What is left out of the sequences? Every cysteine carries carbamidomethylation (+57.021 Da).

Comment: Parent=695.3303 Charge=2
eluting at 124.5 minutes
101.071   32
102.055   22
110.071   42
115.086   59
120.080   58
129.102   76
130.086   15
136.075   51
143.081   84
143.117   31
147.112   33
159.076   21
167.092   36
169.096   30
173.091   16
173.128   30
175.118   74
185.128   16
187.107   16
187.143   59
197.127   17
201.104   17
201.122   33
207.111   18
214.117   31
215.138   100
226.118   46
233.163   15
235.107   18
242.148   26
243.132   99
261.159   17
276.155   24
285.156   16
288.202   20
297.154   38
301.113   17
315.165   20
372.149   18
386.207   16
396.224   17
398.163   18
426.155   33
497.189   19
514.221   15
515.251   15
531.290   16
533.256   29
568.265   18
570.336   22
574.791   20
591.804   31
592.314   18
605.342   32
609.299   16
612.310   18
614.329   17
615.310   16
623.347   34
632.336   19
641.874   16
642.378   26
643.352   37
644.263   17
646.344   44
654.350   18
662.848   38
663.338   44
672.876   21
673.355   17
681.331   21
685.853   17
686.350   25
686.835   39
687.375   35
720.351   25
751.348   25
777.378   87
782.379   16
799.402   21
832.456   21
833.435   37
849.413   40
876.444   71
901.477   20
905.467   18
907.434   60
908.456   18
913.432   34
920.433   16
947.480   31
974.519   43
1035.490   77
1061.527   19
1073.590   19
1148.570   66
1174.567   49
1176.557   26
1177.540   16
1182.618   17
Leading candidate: AAADNAVMLEDAAK - highly likely
Mods: none | Elemental formula: C57H96N16O22S | Explained intensity: 25% | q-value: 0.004 | Peptide ends: one end was not made by the enzyme
Peak annotations: y7 777.378 | b2 143.081 | y1-H2O 129.102 | y8 876.444 | a2 115.086 | y6 646.344 | b5-NH3 426.155 | y2-NH3 201.122 | y1 147.112 | y9 947.480 | b3 214.117 | y5 533.256 | y11 1176.557 | E immonium 102.055 | y10 1061.527 | internal-AADN 372.149 | internal-ADN 301.113 | internal-NAV 285.156 | y4-H2O 386.207 | y1-NH3 130.086 | y5-H2O 515.251 | b6 514.221

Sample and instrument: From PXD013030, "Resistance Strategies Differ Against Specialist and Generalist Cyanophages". The peptides come from proteins digested with trypsin. The spectra come from Q Exactive, and fragmentation was by HCD.